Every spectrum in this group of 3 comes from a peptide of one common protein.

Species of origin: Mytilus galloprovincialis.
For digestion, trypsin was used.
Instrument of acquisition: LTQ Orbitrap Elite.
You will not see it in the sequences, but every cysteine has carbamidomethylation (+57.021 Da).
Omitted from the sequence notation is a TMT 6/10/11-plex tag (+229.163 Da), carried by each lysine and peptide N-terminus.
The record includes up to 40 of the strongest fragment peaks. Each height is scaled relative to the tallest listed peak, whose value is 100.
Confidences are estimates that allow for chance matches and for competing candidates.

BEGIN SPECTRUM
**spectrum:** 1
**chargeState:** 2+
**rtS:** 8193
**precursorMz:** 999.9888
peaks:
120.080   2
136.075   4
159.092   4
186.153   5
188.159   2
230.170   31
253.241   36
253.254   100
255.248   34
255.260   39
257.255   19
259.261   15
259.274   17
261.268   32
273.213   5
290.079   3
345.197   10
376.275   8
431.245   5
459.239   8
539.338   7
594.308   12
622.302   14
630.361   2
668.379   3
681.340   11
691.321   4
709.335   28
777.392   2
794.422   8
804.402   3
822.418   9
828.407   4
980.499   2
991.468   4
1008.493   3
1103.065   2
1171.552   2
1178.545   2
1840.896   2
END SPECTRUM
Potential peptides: {"DNYSIWYCEYK": 0.99}
Assignments: 230.170 [whole tag]; 709.335 [b4+]; 622.302 [b3+]; 594.308 [a3+]; 681.340 [a4+]; 345.197 [b1+]; 822.418 [b5+]; 376.275 [y1+]; 459.239 [b2+]; 794.422 [a5+]; 539.338 [y2+]; 431.245 [a2+]; 159.092 [Imm-W]; 991.468 [y5+]; 691.321 [b4-H2O+]; 828.407 [y4+]; 136.075 [Imm-Y]; 668.379 [y3+]; 1008.493 [b6+]; 804.402 [b5-H2O+]; 980.499 [a6+]; 1171.552 [b7+]

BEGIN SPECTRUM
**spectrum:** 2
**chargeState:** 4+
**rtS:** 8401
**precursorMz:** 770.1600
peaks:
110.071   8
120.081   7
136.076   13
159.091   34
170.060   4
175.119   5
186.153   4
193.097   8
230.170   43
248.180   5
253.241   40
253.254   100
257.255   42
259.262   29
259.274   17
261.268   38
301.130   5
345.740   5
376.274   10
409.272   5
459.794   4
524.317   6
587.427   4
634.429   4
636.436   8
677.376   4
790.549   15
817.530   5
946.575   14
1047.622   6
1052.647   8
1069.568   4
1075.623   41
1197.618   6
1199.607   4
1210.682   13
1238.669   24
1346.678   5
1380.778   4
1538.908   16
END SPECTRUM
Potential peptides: {"KMVEEYWNWEGDFDGKK": 0.99}
Assignments: 230.170 [whole tag]; 1075.623 [b5+]; 159.091 [Imm-W]; 1238.669 [b6+]; 790.549 [y3+]; 946.575 [b4+]; 1210.682 [a6+]; 136.076 [Imm-Y]; 376.274 [y1+]; 1052.647 [y5+]; 120.081 [Imm-F]; 1047.622 [a5+]; 409.272 [b3++]; 817.530 [b3+]; 677.376 [y8++]; 587.427 [b1+]

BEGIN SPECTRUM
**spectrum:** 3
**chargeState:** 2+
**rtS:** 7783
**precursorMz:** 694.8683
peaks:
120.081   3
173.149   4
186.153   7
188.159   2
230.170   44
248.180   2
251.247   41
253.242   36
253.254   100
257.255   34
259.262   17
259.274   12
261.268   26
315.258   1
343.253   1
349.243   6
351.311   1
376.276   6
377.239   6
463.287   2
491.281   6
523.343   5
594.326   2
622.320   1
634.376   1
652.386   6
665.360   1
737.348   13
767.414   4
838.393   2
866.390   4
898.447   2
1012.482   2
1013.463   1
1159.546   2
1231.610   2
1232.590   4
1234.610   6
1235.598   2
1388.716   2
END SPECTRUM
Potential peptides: {"FNMDEFK": 0.99}
Assignments: 230.170 [whole tag]; 737.348 [b4+]; 349.243 [a1+]; 377.239 [b1+]; 376.276 [y1+]; 491.281 [b2+]; 652.386 [y3+]; 523.343 [y2+]; 767.414 [y4+]; 866.390 [b5+]; 120.081 [Imm-F]; 838.393 [a5+]; 463.287 [a2+]; 594.326 [a3+]; 898.447 [y5+]; 622.320 [b3+]; 634.376 [y3-H2O+]; 1013.463 [b6+]

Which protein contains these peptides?
Elongation factor 1-gamma (MGAL_10B038562, A0A8B6FH66).

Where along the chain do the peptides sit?
FNMDEFK (275-281), DNYSIWYCEYK (304-314), KMVEEYWNWEGDFDGKK (398-414).

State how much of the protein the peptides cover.
Out of 422 residues, 35; that is 8%.